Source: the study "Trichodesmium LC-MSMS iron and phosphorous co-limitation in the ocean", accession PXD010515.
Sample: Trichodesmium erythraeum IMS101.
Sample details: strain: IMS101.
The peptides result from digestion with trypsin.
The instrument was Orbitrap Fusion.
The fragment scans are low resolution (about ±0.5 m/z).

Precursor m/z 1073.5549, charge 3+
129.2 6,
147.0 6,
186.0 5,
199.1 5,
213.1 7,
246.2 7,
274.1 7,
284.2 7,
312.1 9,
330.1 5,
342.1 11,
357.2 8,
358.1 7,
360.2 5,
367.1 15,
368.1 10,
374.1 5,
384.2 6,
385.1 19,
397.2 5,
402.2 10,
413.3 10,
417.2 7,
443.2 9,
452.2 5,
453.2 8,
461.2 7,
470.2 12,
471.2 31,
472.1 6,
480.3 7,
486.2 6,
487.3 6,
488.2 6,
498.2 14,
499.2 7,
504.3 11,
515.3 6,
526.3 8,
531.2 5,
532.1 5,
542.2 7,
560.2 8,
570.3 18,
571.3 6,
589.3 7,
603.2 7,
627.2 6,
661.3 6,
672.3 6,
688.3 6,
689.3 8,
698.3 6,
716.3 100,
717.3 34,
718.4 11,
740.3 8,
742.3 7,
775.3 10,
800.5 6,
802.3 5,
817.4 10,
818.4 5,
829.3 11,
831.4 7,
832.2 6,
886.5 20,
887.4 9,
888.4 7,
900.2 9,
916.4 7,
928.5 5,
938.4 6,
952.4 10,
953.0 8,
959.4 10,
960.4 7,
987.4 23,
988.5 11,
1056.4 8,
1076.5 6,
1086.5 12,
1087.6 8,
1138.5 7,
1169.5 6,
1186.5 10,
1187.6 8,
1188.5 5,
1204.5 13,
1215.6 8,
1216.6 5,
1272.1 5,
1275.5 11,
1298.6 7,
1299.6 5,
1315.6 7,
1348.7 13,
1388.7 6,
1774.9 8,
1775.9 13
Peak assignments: 129.2 [y1-H2O+], 147.0 [y1+], 186.0 [b2+], 246.2 [y2+], 357.2 [y3-H2O+], 374.1 [a4+], 384.2 [b4-H2O+], 385.1 [b4-NH3+], 402.2 [b4+], 486.2 [y4-H2O+], 498.2 [b5-NH3+], 504.3 [y4+], 515.3 [b5+], 661.3 [b6-NH3+], 698.3 [y6-H2O+], 716.3 [y6+], 717.3 [y6+ isotope], 775.3 [b7-NH3+], 829.3 [y7+], 886.5 [y8+], 887.4 [y8+ isotope], 952.4 [y17++], 953.0 [b17++], 959.4 [b9-H2O+], 987.4 [y9+], 988.5 [y9+ isotope], 1086.5 [y10+], 1087.6 [y10+ isotope], 1186.5 [b11-NH3+ or b22-H2O++], 1215.6 [y11+], 1216.6 [y11+ isotope], 1298.6 [b12-H2O+], 1774.9 [y16+]
Sequence: QGSEIYNGQILIKPDFTVEVTGIPDEEVK
Confidence: 99%
Mods: none | Chemical formula: C144H228N34O49 | Monoisotopic mass: 3217.6394 Da | Mass error: +1.1 ppm | Share of listed intensity explained: 44% | Backbone bonds with an ion: 15 of 28 | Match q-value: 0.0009 | Protein match: DUF3386 domain-containing protein (Tery_3401, Q10Z22) | Location: 35-63 | Neutral mass: 3217.643 Da | Order not shown by the fragments: Q1-G2, S3-E4, Y6-I12, P14-T17, P24-D25